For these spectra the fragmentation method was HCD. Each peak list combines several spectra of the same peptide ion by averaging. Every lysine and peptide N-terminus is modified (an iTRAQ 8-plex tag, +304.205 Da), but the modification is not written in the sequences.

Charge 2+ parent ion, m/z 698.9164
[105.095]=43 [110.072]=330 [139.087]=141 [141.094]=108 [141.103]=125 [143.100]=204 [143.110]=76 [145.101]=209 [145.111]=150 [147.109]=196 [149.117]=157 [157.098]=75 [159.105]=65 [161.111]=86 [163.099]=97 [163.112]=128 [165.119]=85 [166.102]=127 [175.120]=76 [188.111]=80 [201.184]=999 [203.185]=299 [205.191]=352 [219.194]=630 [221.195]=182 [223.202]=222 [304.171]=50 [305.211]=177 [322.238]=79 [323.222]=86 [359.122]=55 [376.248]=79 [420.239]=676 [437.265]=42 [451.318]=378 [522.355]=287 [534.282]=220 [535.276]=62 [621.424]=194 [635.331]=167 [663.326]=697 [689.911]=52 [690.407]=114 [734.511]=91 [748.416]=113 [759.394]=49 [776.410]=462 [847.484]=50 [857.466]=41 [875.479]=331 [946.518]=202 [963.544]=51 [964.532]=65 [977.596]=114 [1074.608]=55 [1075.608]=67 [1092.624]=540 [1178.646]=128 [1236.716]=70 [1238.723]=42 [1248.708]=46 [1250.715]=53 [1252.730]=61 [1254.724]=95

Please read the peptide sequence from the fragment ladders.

Neutral precursor mass: 1395.818 Da, from m/z 698.9164 at charge 2+.

The y series is read from the C-terminus and starts from water plus a proton (19.018):
y1 451.318: +432.300 = K(+304.21)
y2 522.355: +71.037 = A
y3 621.424: +99.069 = V
y4 734.511: +113.087 = L/I
y6 977.596: +243.085 = a mass that would fit D + Q, or E + N, or G + W
Last y -> MH+ (whole peptide): 419.23 = D with the terminal +304.21

Start at 1.007 (a proton) and follow the b series from the N-terminus:
b1 420.239: +419.232 = D with the terminal +304.21
b2 534.282: +114.043 = N
b3 663.326: +129.044 = E
b4 776.410: +113.084 = L/I
b5 875.479: +99.069 = V
b6 946.518: +71.039 = A
Taking water and the last b ion from MH+ leaves 432.30 = K(+304.21)

So the match is DNEIVAK, and its mass works out to 1395.818 Da. Note that the steps do not separate L from I.

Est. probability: 0.99
Ions assigned: cleaved tag at 305.211 | b1 at 420.239 | y1 at 451.318 | y2 at 522.355 | b2 at 534.282 | b2 iso1 at 535.276 | y3 at 621.424 | a3 at 635.331 | b3 at 663.326 | precursor-H2O++ at 689.911 | precursor-NH3++ at 690.407 | y4 at 734.511 | a4 at 748.416 | b4 at 776.410 | a5 at 847.484 | b5-H2O at 857.466 | b5 at 875.479 | b6 at 946.518 | y6 at 977.596